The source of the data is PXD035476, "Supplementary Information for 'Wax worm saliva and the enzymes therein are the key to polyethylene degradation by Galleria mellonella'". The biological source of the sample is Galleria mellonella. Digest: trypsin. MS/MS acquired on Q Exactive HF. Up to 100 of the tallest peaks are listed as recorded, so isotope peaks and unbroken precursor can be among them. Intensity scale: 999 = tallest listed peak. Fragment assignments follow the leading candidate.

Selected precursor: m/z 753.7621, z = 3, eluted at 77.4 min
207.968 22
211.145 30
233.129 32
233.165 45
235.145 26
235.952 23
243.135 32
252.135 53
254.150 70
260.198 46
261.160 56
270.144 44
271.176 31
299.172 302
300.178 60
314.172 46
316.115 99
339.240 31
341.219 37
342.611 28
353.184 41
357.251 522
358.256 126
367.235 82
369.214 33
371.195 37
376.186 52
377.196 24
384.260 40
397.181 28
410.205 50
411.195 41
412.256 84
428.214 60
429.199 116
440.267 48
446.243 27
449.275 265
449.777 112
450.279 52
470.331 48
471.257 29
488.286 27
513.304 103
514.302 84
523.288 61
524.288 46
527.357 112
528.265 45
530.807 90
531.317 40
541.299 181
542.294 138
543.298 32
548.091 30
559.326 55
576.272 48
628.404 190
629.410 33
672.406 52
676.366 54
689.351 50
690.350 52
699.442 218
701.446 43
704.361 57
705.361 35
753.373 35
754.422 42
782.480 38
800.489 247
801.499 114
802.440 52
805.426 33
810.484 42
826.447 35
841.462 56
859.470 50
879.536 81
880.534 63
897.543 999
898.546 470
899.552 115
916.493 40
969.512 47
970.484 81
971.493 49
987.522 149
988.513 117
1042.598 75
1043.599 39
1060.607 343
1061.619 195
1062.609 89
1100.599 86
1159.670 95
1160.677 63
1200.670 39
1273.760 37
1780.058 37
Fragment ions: 260.198 y2, 357.251 y3, 470.331 y4, 527.357 y5, 628.404 y6, 699.442 y7, 800.489 y8, 897.543 y9, 449.275 y9++, 1060.607 y10, 530.807 y10++, 1159.670 y11, 299.172 b3, 412.256 b4, 559.326 b5, 672.406 b6, 987.522 b9, 1100.599 b10, 339.240 y3-H2O, 341.219 y7-H2O++, 782.480 y8-H2O, 879.536 y9-H2O, 440.267 y9-H2O++, 1042.598 y10-H2O, 542.294 b5-NH3, 969.512 b9-H2O, 970.484 b9-NH3, 271.176 a3, 384.260 a4, 211.145 int(LP), 233.165 int(LF-CO), 243.135 int(EL), 252.135 int(PTA-H2O), 261.160 int(LF), 270.144 int(PTA), 314.172 int(AEL), 316.115 int(DAE), 369.214 int(TGLP), 371.195 int(PTAT), 376.186 int(FLD), 428.214 int(PTATG), 429.199 int(LDAE), 488.286 int(NLLF), 541.299 int(PTATGL), 300.178 b3 isotope, 358.256 y3 isotope, 449.777 y9++ isotope, 450.279 y9++ 2nd isotope, 543.298 b5-NH3 isotope, 629.410 y6 isotope, 801.499 y8 isotope, 880.534 y9-H2O isotope, 898.546 y9 isotope, 899.552 y9 2nd isotope, 971.493 b9-NH3 isotope, 1043.599 y10-H2O isotope, 1061.619 y10 isotope, 1160.677 y11 isotope
Rank 1: ANLLFLDAELVYPTATGLPLK [99%]
Calculated monoisotopic mass: 2258.2562 Da | Bond coverage: 15 of 20 | Source protein: Apolipophorin isoform X1 (LOC113521068, A0A6J1X726) | Residues: 790-810 | Taxon: Galleria mellonella | Observed mass: 2258.264 Da